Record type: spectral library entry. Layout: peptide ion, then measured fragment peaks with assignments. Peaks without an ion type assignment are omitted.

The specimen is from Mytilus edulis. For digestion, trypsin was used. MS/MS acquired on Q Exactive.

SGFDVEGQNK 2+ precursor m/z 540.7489
84.04/23% "Imm-E-H2O"
84.08/48% "Imm-K-NH3"
87.06/6% "Imm-N"
88.04/4% "Imm-D"
101.07/9% "Imm-Q"
102.06/16% "Imm-E"
117.07/6% "a2"
120.08/100% "Imm-F"
129.10/59% "y1-H2O"
130.09/17% "y1-NH3"
145.06/7% "b2"
147.11/21% "y1"
244.13/5% "y2-NH3"
261.15/14% "y2"
292.13/6% "b3"
320.12/7% "int GFD"
372.19/4% "y3-NH3"
407.15/8% "b4"
446.23/12% "y4"
557.26/3% "y5-H2O"
575.28/20% "y5"
674.35/13% "y6"
789.37/22% "y7"
Conf.: secure, 99%

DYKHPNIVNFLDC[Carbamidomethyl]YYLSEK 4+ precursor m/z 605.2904
201.12/6% "int LS"
212.10/27% "int PN"
213.16/8% "int IV"
228.14/5% "int NI"
229.12/6% "int LD"
249.16/14% "int YL-CO"
251.10/32% "a2"
258.14/13% "y2-H2O"
276.06/15% "int DC[Carbamidomethyl]"
277.16/7% "int YL"
299.14/14% "int YY-CO"
325.19/15% "int PNI"
327.13/10% "int YY"
363.19/100% "y3"
378.18/32% "b6++"
434.72/13% "b7++"
439.13/35% "int DC[Carbamidomethyl]Y"
476.27/75% "y4"
484.25/8% "b8++"
487.16/11% "int C[Carbamidomethyl]YY"
526.24/42% "b4-H2O"
532.76/14% "b9-NH3++"
541.27/44% "b9++"
614.80/35% "b10++"
639.33/94% "y5"
685.36/9% "int PNIVNF"
755.35/14% "b6"
802.40/59% "y6"
868.43/27% "b7"
962.43/40% "y7"
967.50/34% "b8"
1077.45/73% "y8"
1081.54/35% "b9"
Conf.: secure, 99%

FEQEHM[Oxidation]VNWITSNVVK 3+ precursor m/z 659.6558
147.11/11% "y1"
159.09/48% "Imm-W"
186.12/3% "int VN-CO"
187.14/6% "int IT-CO"
202.08/7% "int SN"
214.12/6% "int VN"
215.14/7% "int IT"
240.10/3% "int EQ-H2O"
246.18/16% "y2"
249.10/3% "int EH-H2O"
249.12/44% "a2"
258.11/2% "int EQ"
267.11/4% "int EH"
277.12/15% "b2"
301.15/10% "int SNV"
303.13/23% "int TSN"
345.25/6% "y3"
377.15/3% "int QEH-H2O"
395.17/3% "int QEH"
402.20/29% "int TSNV"
405.17/3% "b3"
409.66/2% "b6++"
442.27/2% "y4-NH3"
459.29/9% "y4"
465.25/2% "y8-NH3++"
498.21/8% "int HM[Oxidation]VN"
516.21/3% "b8++"
546.32/18% "y5"
609.25/3% "b9++"
629.35/3% "y6-H2O"
643.28/10% "a5"
647.37/100% "y6"
671.28/14% "b5"
760.45/37% "y7"
818.30/14% "b6"
853.38/3% "b7-CH4SO"
889.38/3% "a7"
917.38/10% "b7"
946.54/12% "y8"
967.42/12% "b8-CH4SO"
1003.43/7% "a8"
1031.42/34% "b8"
1060.58/11% "y9"
1153.50/4% "b9-CH4SO"
1217.50/7% "b9"
Conf.: secure, 99%

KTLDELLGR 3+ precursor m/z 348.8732
84.04/10% "Imm-E-H2O"
84.08/32% "Imm-K-NH3"
86.10/100% "Imm-L/I"
88.04/2% "Imm-D"
102.05/12% "Imm-E"
112.09/4% "Imm-R-NH3"
158.09/11% "y1-NH3"
171.11/2% "int LG"
173.11/3% "y3++"
175.12/23% "y1"
187.14/3% "int TL-CO"
197.13/2% "int TL-H2O"
212.14/5% "b2-H2O"
213.12/3% "b2-NH3"
215.11/14% "y2-NH3"
215.14/2% "int TL"
229.12/3% "int LD"
230.15/3% "b2"
232.14/50% "y2"
245.08/4% "int DE"
325.22/2% "b3-H2O"
328.20/5% "y3-NH3"
330.16/4% "int TLD"
340.15/1% "int LDE-H2O"
343.23/5% "b3"
345.22/81% "y3"
358.16/4% "int LDE"
440.25/4% "b4-H2O"
458.26/8% "b4"
458.31/9% "y4"
459.21/2% "int TLDE"
559.31/3% "a5"
569.29/5% "b5-H2O"
587.30/12% "b5"
672.39/2% "a6"
682.37/2% "b6-H2O"
700.38/2% "b6"
Conf.: secure, 99%